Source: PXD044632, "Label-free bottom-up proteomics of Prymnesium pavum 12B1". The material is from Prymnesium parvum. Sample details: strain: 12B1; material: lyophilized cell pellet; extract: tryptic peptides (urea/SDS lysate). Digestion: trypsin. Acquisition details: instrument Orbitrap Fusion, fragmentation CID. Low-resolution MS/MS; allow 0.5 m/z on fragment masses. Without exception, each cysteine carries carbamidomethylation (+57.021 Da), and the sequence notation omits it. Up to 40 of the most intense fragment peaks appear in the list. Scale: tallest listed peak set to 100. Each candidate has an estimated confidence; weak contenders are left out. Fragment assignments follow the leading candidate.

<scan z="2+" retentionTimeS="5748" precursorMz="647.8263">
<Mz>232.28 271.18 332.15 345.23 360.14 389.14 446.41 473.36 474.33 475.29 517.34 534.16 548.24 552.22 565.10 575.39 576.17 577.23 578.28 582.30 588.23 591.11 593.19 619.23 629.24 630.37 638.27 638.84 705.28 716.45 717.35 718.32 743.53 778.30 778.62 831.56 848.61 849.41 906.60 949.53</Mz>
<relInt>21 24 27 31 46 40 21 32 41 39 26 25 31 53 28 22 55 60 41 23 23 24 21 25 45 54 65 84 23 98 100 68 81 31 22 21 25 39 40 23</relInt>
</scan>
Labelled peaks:
p-18^2 638.84
y7 743.53
y6 630.37
b5 552.22
y8 906.60
b4 389.14
b8 849.41
b7 778.30
y5 517.34
b5-18 534.16
y4 446.41
Candidate: DSDAYILADALK
Conf.: good
PTMs: none; Precursor error: -5.6 ppm; Backbone bonds with an ion: 5 of 11; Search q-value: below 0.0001; Organism: Prymnesium parvum